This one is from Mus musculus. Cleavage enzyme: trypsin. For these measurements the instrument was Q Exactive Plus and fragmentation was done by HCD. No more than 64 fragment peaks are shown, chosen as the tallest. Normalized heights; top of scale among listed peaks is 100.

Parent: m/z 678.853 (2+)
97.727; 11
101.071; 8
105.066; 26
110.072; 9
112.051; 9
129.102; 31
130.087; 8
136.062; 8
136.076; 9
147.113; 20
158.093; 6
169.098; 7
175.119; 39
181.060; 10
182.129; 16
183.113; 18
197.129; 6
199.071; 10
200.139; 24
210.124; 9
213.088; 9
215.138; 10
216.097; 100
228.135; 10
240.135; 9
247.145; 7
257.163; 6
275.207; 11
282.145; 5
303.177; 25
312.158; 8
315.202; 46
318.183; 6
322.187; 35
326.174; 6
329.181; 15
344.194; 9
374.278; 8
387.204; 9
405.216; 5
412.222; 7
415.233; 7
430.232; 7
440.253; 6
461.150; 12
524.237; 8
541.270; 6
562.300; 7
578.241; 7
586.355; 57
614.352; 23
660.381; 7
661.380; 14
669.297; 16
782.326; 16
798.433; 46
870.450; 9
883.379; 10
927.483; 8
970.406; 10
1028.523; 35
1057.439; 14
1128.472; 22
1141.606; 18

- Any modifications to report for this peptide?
  None.

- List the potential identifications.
  SQITEPDPDVKK
Probability correct: 99%

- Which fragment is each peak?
  imm. Q at 101.071 | y1-H2O+ at 129.102 | y1-NH3+ at 130.087 | y1+ at 147.113 | b2-NH3+ at 199.071 | b2+ at 216.097 | y2+ at 275.207 | b3-NH3+ at 312.158 | b3+ at 329.181 | y3+ at 374.278 | b4-H2O+ at 412.222 | b4+ at 430.232 | PDPDV internal at 524.237 | y10-H2O++ at 562.300 | y5+ at 586.355 | y7+ at 798.433 | y8+ at 927.483 | y9+ at 1028.523 | y10+ at 1141.606

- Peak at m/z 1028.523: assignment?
  The peak at m/z 1028.523 is the ion y9+, which here means the last 9 residues (TEPDPDVKK), charge 1+.